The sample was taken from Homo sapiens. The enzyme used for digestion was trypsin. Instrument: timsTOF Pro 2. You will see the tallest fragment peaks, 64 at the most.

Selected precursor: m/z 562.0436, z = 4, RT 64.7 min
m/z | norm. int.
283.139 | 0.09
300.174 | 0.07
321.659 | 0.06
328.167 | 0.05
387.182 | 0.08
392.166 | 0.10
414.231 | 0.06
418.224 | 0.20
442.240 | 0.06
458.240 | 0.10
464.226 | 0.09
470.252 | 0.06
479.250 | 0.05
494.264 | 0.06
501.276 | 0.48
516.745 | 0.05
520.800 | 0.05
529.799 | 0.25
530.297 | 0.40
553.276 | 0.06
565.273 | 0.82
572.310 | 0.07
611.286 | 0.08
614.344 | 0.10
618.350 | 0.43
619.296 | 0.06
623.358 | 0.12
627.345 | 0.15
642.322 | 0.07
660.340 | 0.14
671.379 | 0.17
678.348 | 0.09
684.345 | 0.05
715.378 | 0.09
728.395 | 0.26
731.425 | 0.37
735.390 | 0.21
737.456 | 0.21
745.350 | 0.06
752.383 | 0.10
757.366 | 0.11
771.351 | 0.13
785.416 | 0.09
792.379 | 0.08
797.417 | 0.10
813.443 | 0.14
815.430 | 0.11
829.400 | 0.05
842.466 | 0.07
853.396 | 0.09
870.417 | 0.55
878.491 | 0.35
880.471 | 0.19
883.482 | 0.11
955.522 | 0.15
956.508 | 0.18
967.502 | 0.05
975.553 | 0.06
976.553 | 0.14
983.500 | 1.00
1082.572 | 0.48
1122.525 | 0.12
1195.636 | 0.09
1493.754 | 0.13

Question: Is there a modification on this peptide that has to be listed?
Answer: Modified: yes (oxidation on M19).

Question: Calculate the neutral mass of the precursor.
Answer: M = (m/z − 1.00728) × 4 = 2244.145 Da.

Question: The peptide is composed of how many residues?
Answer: Peptide length = 22 residues.

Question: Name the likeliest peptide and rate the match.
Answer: ARNHYEVLVLGGGSGGITM(ox)AAR - near certain

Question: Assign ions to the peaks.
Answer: [(283.139, "y5^2"), (321.659, "b5^2"), (418.224, "b11^3"), (464.226, "y4"), (479.250, "b4"), (501.276, "y5-CH4SO"), (516.745, "y12-H2O^2"), (565.273, "y5"), (642.322, "b5"), (660.340, "y6-H2O"), (671.379, "y7-CH4SO"), (678.348, "y6"), (735.390, "y7"), (771.351, "b6"), (815.430, "y9-CH4SO"), (853.396, "b7-NH3"), (870.417, "b7"), (983.500, "b8"), (1082.572, "b9"), (1195.636, "b10"), (1493.754, "b15-NH3")]

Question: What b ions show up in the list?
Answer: b4, b5, b6, b7, b8, b9, b10 and b11.

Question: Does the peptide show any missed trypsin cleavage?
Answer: Number missed: 1, directly after R2.